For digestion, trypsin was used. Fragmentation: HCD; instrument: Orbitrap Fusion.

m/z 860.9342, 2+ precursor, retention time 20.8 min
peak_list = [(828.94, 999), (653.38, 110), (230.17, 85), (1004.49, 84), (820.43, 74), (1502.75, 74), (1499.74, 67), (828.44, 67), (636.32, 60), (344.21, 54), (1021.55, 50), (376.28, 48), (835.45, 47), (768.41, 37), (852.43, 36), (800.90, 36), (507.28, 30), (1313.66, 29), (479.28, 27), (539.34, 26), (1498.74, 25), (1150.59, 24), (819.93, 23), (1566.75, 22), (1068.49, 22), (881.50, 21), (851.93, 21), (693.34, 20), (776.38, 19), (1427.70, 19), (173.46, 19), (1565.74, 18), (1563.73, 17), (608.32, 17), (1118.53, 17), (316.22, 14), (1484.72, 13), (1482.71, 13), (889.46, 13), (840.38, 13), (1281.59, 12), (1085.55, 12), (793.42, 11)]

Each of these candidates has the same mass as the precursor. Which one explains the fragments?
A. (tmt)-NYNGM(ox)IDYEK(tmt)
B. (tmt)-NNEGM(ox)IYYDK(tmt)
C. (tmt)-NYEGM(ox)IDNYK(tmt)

C; (tmt)-NYEGM(ox)IDNYK(tmt). A count of matched b and y ions gives 3 for A, 2 for B and 12 for C.

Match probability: 0.99
Fragment annotation: 230.17 cleaved tag, 316.22 a1, 344.21 b1, 376.28 y1, 479.28 a2, 507.28 b2, 539.34 y2, 608.32 a3, 636.32 b3, 653.38 y3, 693.34 b4, 768.41 y4, 776.38 b5-CH4SO, 828.94 parent-CH4SO++, 840.38 b5, 851.93 parent-H2O++, 852.43 parent-NH3++, 881.50 y5, 889.46 b6-CH4SO, 1004.49 b7-CH4SO, 1021.55 y7-CH4SO, 1068.49 b7, 1085.55 y7, 1118.53 b8-CH4SO, 1150.59 y8-CH4SO, 1281.59 b9-CH4SO, 1313.66 y9-CH4SO